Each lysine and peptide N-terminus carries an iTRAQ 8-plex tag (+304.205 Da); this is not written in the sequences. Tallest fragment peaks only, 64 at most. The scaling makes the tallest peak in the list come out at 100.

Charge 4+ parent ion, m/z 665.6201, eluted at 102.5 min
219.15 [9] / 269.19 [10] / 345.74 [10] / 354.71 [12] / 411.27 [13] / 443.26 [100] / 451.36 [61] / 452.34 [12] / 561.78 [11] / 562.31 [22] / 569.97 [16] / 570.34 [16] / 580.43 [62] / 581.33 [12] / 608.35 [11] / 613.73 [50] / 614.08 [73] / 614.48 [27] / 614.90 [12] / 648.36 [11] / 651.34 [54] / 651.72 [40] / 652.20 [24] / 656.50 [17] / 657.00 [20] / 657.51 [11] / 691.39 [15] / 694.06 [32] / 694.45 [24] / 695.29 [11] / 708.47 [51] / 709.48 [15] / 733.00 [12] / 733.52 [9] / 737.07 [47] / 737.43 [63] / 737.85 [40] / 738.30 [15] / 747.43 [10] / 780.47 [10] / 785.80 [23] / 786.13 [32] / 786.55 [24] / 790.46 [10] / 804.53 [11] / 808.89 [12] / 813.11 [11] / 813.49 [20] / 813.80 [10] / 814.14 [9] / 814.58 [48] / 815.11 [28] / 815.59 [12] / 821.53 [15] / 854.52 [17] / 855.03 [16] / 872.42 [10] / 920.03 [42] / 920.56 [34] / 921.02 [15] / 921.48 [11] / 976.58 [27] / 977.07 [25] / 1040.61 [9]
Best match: AELEGLDKDQMLQEK [secure, 99%]
Modified residues: only the fixed ones
Calculated monoisotopic mass: 2658.4666 Da
Error: -5.8 ppm
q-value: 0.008
Protein's organism: Mus musculus
Marked peaks: 451.36 y1 | 452.34 y1 iso1 | 562.31 y2-H2O | 580.43 y2 | 581.33 y2 iso1 | 691.39 y3-NH3 | 708.47 y3 | 709.48 y3 iso1 | 733.00 b8 2+ | 747.43 b4 | 786.55 b5-H2O | 790.46 b9 2+ | 804.53 b5 or y4-NH3 | 814.58 y8 2+ | 821.53 y4 | 854.52 b10 2+ | 872.42 y9 2+ | 920.03 b11 2+ | 976.58 b12 2+ | 1040.61 b13 2+

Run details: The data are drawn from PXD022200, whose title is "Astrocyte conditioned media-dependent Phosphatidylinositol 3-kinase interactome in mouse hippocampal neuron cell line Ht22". Source species: Mus musculus. Experimental condition: strain: Ht22; material: cells; extract: PI3K p85 immunoprecipitate; mixed channels: astrocyte conditioned media x3, cell-free media x3, blocking-peptide negative control. Enzymatic digestion was performed using trypsin. Data were collected with CID fragmentation on Orbitrap Fusion. Fragment tolerance: 0.5 m/z.